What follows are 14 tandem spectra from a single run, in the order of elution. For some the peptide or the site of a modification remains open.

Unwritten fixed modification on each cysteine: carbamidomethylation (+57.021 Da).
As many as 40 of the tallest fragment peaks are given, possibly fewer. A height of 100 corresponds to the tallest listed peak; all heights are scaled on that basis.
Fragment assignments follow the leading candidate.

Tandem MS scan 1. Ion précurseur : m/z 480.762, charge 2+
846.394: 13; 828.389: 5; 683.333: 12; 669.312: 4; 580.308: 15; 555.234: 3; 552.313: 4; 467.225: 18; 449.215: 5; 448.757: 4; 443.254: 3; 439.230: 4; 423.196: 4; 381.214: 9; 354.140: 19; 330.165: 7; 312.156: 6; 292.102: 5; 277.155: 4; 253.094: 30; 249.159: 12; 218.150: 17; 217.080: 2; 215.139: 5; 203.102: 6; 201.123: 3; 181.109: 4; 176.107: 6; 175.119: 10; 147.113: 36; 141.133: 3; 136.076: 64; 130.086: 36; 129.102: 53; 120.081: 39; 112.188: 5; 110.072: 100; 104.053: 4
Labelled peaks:
147.113  y1 +K
218.150  y2 +A
381.214  y3 +Y
253.094  b2 +HD
354.140  b3 +T
467.225  b4 +I
580.308  b5 +L
129.102  y1-18
130.086  y1-17
201.123  y2-17
449.215  b4-18
439.230  a4
552.313  a5
215.139  int. TI
217.080  int. DT
249.159  int. LY-28
277.155  int. LY
312.156  int. DTI-18
330.165  int. DTI
443.254  int. DTIL
110.072  H immonium
136.076  Y immonium
Peptide: HDTILYAK
Confidence: good, 90%

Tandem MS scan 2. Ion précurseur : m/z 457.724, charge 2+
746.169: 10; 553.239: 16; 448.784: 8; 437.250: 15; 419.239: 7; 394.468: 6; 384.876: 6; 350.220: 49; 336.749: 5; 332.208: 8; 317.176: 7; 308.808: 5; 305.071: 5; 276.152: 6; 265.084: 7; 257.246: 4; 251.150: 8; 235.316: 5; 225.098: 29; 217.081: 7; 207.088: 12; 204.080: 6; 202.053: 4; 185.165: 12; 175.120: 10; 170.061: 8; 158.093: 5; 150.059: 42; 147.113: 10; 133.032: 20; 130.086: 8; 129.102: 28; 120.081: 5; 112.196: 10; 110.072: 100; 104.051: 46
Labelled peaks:
150.059  y1 +M
265.084  y2 +D
350.220  b3 +VIH
437.250  b4 +S
332.208  b3-18
419.239  b4-18
317.176  b6-17^2
185.165  a2
207.088  int. HS-18
225.098  int. HS
251.150  int. IH
104.051  M immonium
110.072  H immonium
Peptide: VIHSVNDM
Confidence: tentative, 60%

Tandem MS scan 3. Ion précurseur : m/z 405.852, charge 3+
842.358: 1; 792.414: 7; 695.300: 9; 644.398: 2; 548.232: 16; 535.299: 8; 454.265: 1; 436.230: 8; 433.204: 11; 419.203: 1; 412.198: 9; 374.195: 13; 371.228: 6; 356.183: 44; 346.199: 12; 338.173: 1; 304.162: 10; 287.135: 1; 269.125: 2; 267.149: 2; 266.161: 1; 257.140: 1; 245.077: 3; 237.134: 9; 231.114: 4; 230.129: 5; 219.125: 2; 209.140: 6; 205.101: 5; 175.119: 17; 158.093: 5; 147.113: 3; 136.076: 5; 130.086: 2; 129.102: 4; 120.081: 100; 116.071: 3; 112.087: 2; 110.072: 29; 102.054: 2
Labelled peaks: no assignments
Peptide: none found

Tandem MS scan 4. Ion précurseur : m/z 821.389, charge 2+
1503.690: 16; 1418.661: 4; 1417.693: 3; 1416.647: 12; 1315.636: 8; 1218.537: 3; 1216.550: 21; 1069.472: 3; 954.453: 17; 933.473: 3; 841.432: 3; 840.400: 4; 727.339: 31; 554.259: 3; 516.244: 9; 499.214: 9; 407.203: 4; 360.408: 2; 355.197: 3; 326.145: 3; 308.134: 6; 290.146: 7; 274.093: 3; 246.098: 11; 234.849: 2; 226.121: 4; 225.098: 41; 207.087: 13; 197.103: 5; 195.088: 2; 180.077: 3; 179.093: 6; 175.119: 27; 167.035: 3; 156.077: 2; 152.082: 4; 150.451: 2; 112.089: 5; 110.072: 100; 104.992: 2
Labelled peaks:
175.119  y1 +R
290.146  y2 +D
516.244  y4 +PE
727.339  y6 +PN
954.453  y8 +NL
1069.472  y9 +D
1216.550  y10 +F
1315.636  y11 +V
1416.647  y12 +T
1503.690  y13 +S
225.098  b2 +HS
326.145  b3 +T
499.214  y4-17
207.087  b2-18
308.134  b3-18
407.203  b4-18
554.259  b10-18^2
197.103  a2
110.072  H immonium
Peptide: HSTVFDNLPNPEDR as its M+1 isotope
Confidence: good, 90%

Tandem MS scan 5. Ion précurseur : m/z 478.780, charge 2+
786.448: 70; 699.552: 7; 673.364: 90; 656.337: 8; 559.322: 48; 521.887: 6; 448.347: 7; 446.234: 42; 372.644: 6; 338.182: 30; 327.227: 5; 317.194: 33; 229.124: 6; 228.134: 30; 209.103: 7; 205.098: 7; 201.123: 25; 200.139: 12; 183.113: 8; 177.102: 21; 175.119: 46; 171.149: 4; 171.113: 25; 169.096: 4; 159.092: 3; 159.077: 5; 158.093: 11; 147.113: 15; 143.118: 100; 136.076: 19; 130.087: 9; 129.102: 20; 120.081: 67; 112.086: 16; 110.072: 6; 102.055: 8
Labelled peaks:
175.119  y1 +R
317.194  y3 +AA
446.234  y4 +E
559.322  y5 +L
673.364  y6 +N
786.448  y7 +L
171.113  b2 +GI
158.093  y1-17
656.337  y6-17
143.118  a2
200.139  int. LN-28
228.134  int. LN
102.055  E immonium
112.086  R-17 immonium
Peptide: GILNLEAAR
Confidence: firm, 98%

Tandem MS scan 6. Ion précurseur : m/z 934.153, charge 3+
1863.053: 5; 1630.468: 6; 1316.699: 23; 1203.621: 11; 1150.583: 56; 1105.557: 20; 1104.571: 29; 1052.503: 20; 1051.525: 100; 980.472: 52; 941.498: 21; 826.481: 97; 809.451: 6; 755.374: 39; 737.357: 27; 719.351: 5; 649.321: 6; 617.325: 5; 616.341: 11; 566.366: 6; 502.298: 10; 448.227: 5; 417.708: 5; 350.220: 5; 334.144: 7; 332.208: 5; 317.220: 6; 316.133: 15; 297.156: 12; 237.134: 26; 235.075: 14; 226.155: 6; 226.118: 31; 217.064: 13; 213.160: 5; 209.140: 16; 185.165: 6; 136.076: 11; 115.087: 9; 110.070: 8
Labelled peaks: no assignments
Peptide: unidentified
Several fragments fit a peptide of similar m/z: HVISSGSSPQAVM[Oxidation]SVLVYDPLNNAGLK [z=3] - b2 237.134, y3 317.220, b3 350.220, y5 502.298, y6 616.341, b8 755.374, y8 826.481, y10 1104.571, b12 1150.583

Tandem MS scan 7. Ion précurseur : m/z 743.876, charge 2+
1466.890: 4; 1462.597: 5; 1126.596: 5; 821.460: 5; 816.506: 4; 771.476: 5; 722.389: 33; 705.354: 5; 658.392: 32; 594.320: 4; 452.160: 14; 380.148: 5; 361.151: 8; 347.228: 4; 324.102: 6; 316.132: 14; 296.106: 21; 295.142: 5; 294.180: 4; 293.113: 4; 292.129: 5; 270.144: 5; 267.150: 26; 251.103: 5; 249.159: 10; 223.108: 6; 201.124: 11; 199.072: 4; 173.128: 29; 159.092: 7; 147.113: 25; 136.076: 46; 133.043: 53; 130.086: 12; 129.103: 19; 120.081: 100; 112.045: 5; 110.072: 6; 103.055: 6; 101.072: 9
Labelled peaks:
147.113  y1 +K
294.180  y2 +F
722.389  y6
1126.596  y9 +YQI
201.124  b2 +SL
361.151  b3 +C
129.103  y1-18
130.086  y1-17
658.392  y6-64
705.354  y6-17
771.476  y7-64
173.128  a2
292.129  int. YQ
296.106  int. CY-28
316.132  int. PAM[Oxidation]
324.102  int. CY
452.160  int. CYQ
101.072  Q immonium
120.081  F immonium
133.043  C(cam) immonium
136.076  Y immonium
Peptide: SLCYQIPAM[Oxidation]LFK
Confidence: fair, 80%

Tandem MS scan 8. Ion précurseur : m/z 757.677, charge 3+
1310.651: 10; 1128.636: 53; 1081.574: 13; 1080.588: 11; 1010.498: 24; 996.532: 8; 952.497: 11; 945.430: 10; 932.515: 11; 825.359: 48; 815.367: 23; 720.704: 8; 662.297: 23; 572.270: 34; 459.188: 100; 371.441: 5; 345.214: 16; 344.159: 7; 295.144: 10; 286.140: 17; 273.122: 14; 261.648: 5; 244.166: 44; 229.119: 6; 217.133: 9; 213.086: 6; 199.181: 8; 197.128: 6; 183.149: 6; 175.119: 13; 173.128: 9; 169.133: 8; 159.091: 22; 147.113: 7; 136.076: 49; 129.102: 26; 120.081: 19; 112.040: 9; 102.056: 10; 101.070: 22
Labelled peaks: no assignments
Peptide: unassigned

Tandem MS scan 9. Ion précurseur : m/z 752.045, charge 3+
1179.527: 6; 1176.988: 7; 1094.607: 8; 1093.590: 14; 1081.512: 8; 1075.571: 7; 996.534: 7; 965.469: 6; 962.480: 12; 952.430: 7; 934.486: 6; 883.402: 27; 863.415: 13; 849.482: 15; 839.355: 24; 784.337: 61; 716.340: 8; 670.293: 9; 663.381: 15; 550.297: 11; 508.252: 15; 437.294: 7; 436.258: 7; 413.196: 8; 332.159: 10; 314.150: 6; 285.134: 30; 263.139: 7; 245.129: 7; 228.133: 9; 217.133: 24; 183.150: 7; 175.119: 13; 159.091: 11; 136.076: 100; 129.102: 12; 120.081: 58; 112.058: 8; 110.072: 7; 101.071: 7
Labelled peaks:
175.119  y1 +R
508.252  y4 +FGE
839.355  y7 +DTD
952.430  y8 +I
716.340  b6
863.415  b7 +F
962.480  b8 +V
1075.571  b9 +I
934.486  a8
228.133  int. VQ
101.071  Q immonium
120.081  F immonium
136.076  Y immonium
Peptide: NRYPGQFVIVQIDTDFGER
Confidence: good, 90%
Apparently also in the isolation window: FHQAGENVYNPFSVINAFAK [z=3] - b2 285.134, b3 413.196, y4 436.258, y5 550.297, y6 663.381, b6 670.293, b7 784.337, y8 849.482, b8 883.402

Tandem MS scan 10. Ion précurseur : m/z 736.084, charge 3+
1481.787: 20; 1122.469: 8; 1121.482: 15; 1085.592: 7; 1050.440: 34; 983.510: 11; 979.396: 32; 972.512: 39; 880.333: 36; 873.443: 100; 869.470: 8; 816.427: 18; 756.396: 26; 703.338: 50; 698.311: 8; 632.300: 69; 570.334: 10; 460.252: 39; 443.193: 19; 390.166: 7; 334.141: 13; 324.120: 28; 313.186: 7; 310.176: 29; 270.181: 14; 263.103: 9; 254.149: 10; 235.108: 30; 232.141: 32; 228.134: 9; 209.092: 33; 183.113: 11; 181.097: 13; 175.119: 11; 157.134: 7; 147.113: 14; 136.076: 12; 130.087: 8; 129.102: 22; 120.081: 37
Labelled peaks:
147.113  y1 +K
1481.787  y12
129.102  y1-18
130.087  y1-17
183.113  b2-18
254.149  b3-18
120.081  F immonium
136.076  Y immonium
Peptide: LSAALGVLPYELFLTDDIKK
Confidence: tentative, 60%

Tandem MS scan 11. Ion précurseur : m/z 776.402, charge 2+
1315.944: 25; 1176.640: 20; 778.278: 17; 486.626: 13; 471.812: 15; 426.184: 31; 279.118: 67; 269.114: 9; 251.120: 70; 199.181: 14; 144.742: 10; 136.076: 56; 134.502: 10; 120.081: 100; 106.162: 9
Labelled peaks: no assignments
Peptide: none found

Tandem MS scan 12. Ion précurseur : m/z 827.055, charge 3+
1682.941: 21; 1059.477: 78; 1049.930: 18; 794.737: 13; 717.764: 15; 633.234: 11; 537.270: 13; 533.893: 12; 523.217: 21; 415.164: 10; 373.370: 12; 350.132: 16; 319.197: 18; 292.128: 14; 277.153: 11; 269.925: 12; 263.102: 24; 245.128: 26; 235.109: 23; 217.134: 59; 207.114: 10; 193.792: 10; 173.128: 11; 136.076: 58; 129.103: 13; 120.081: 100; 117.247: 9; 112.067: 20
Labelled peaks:
319.197  y3 +TAK
537.270  y5 +SM
1059.477  y9
263.102  b2 +FD
350.132  b3 +S
129.103  y1-18
235.109  a2
217.134  int. PF-28
245.128  int. PF
277.153  int. LY
292.128  int. YQ
523.217  int. PFYD
120.081  F immonium
136.076  Y immonium
Peptide: FDSFLYQGYTVVPFYDSMTAK
Confidence: good, 90%

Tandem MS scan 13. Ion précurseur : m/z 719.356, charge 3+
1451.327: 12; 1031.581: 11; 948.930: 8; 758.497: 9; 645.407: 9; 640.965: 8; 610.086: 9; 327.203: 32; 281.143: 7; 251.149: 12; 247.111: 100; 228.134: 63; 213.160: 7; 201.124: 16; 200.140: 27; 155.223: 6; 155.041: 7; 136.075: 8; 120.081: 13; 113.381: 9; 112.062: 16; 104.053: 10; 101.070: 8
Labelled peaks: no assignments
Peptide: not identified

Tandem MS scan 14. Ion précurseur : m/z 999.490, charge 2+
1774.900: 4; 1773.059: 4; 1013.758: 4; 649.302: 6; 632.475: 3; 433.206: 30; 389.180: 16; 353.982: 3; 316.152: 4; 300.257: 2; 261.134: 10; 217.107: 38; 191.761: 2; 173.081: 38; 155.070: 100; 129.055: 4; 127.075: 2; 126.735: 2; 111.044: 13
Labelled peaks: no assignments
Peptide: not identified

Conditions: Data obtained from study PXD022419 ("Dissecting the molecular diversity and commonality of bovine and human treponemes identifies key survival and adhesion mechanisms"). Recorded for this sample: organism: Treponema pedis; material: cell pellet. Proteins were cut into peptides with trypsin. Source instrument: Q Exactive.